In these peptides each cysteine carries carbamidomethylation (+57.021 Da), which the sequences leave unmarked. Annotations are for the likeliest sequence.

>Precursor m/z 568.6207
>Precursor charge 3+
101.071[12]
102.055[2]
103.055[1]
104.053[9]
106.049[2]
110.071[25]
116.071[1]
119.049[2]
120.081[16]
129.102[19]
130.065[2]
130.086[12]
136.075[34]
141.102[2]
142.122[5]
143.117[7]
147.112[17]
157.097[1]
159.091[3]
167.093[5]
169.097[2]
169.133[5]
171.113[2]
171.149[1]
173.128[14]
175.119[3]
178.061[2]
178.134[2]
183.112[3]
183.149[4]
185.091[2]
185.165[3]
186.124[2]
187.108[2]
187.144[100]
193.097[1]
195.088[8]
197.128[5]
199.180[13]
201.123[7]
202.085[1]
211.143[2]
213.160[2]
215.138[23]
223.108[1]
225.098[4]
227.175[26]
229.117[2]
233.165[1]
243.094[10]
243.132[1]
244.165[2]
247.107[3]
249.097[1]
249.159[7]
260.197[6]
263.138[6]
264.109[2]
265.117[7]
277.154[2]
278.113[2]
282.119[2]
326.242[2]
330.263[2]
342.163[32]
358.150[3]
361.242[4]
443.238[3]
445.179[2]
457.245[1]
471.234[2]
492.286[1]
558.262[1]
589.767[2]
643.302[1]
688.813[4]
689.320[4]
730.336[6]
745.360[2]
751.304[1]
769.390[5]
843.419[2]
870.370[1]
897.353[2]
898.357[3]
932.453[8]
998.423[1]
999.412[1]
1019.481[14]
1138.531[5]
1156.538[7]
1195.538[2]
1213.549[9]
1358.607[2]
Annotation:
immonium M 104.053
immonium H 110.071
y1-H2O 129.102
y1-NH3 130.086
immonium Y 136.075
y1 147.112
int(GH-CO) 167.093
a2 187.144
int(GH) 195.088
b2-H2O 197.128
int(LI-CO) 199.180
b2 215.138
int(HS) 225.098
int(LI) 227.175
int(IY-CO) 249.159
y2 260.197
int(GHS-H2O) 264.109
int(IY) 277.154
int(YGG) 278.113
int(GHS) 282.119
int(YGH) 358.150
y3 361.242
int(YGHS) 445.179
int(IYGH) 471.234
y4 492.286
y12^2 688.813
y12^2+i 689.320
y13^2 745.360
y7 769.390
y8 932.453
y9 1019.481
y10-H2O 1138.531
y10 1156.538
y11-H2O 1195.538
y11 1213.549
y12-H2O 1358.607
Match: TLIYGHSYGGYMTLK, probability 0.99
PTMs: none | Elemental formula: C79H118N18O22S | Theoretical neutral mass: 1702.8389 Da | Matched intensity: 65% | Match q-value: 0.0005 | Protein match: Dap2 protein (DASC09_000750, A0AAV5QEB6) | Location: 740-754 | Residues whose order the peaks leave open: T1-L2, G9-Y11

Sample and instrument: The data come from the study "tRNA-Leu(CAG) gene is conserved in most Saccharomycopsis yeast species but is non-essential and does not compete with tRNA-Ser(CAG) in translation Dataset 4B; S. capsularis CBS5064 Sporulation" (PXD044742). Derived from Saccharomycopsis capsularis. The digestion used trypsin. Source instrument: Q Exactive. Fragment m/z values are singly charged equivalents where a charge could be assigned, and as recorded otherwise.